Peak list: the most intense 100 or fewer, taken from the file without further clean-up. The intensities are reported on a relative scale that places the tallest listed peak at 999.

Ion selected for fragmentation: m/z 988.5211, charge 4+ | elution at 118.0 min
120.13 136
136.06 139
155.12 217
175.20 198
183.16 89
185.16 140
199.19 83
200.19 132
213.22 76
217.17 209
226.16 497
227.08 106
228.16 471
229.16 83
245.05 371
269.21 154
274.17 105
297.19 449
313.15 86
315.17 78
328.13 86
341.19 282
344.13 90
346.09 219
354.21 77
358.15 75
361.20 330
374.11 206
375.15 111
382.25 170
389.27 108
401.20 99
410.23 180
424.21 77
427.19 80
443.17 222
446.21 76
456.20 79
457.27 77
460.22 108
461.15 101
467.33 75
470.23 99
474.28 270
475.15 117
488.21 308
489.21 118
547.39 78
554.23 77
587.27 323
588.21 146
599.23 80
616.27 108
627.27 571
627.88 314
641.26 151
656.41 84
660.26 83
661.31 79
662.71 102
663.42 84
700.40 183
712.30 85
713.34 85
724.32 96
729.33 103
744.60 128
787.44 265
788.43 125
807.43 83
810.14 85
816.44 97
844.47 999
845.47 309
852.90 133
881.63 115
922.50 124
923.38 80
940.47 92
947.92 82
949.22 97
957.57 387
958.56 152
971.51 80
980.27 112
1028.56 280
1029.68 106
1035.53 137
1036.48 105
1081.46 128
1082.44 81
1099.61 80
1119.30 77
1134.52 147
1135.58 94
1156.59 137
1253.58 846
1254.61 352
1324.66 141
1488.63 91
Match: LNLFQLSAH(+57.02)PGIVQEGYDETDEIAPGAALGSLLLSVR - favoured
Neutral mass: 3950.055 Da
Peak identities: y1 at 175.20 | y2 at 274.17 | y3 at 361.20 | y4 at 474.28 | y5 at 587.27 | y6 at 700.40 | y7 at 787.44 | y8 at 844.47 | y9 at 957.57 | y10 at 1028.56 | y11 at 1099.61 | y12 at 1156.59 | y13 at 1253.58 | y13++ at 627.27 | y14 at 1324.66 | b2 at 228.16 | b3 at 341.19 | b4 at 488.21 | b5 at 616.27 | b6 at 729.33 | b7 at 816.44 | b9 at 1081.46 | b13++ at 724.32 | b15++ at 852.90 | b16++ at 881.63 | y3-NH3 at 344.13 | y4-H2O at 456.20 | b4-H2O at 470.23 | b5-NH3 at 599.23 | b28-H2O++ at 1488.63 | a3 at 313.15 | a4 at 460.22 | F immonium at 120.13 | Y immonium at 136.06 | y4 isotope at 475.15 | b4 isotope at 489.21 | y5 isotope at 588.21 | y7 isotope at 788.43 | y8 isotope at 845.47 | y9 isotope at 958.56 | y10 isotope at 1029.68 | b9 isotope at 1082.44 | y13 isotope at 1254.61

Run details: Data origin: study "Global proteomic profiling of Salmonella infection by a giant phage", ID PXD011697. In terms of species, the sample is from Salmonella phage SPN3US. Experimental condition: material: cells; medium: M9CA medium with glucose. Digested with trypsin. Spectrometer: Orbitrap Fusion Lumos. Fragment masses are of low resolution, good to about 0.5 m/z.